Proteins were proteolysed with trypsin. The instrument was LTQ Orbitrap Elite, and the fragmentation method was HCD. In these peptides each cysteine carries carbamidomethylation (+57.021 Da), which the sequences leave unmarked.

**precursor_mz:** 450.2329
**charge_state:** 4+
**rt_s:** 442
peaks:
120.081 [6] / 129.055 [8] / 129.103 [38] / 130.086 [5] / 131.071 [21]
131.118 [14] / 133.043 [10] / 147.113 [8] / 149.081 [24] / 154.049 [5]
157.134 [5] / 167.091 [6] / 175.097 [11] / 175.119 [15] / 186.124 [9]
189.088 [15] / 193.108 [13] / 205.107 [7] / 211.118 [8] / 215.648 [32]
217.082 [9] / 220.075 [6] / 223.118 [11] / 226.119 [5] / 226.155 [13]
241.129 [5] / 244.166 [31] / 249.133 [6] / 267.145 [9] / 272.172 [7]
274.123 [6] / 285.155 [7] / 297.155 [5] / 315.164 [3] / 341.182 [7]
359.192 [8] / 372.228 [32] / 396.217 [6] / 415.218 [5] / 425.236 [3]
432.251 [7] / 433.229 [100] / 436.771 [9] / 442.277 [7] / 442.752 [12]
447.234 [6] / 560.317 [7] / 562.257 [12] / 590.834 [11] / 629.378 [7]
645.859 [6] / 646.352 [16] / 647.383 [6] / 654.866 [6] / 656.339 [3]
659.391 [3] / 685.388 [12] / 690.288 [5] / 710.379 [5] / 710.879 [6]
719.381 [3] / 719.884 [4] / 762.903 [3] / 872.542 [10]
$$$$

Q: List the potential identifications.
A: LCSEQGNHPKFQKPK (99%)

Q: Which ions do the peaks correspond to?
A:
* 129.103 = y1-18
* 244.166 = y2
* 646.352 = y11-17^2
* 226.155 = y2-18
* 590.834 = y10^2
* 133.043 = C(cam) immonium
* 872.542 = y7
* 436.771 = y7^2
* 147.113 = y1
* 654.866 = y11^2
* 710.879 = y12-17^2
* 120.081 = F immonium
* 647.383 = y5
* 274.123 = b2
* 130.086 = y1-17
* 710.379 = y12-18^2
* 719.884 = y12^2+i
* 762.903 = y13^2
* 719.381 = y12^2

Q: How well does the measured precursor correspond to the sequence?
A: The calculated m/z comes out at 450.2321, for an error of +1.8 ppm.

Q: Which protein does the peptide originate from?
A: Myosin-11 (Myh11, O08638), residues 553 to 567.

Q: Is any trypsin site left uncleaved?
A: Yes: after K10 (1 in all).

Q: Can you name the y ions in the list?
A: y1, y2, y5, y7, y10, y11, y12 and y13.